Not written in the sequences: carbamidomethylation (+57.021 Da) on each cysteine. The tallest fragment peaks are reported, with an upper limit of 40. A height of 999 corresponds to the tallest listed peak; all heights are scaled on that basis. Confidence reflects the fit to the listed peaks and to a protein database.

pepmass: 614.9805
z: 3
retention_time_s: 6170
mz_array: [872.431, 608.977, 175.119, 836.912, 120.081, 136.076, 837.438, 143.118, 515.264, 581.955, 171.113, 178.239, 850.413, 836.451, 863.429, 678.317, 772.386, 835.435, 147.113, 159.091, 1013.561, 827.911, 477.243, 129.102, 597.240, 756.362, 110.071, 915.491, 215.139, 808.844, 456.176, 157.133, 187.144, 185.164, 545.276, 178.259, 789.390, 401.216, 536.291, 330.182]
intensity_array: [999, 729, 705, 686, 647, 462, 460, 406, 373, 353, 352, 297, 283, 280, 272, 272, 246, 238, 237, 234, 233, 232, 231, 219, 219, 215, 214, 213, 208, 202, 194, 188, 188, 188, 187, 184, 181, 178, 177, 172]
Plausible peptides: no reliable match

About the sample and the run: The sample originates from Moorella thermoacetica ATCC 39073. The sample: strain: ATCC 39073. Peptides were produced with trypsin as the protease. Which instrument and fragmentation? Orbitrap Fusion Lumos and HCD.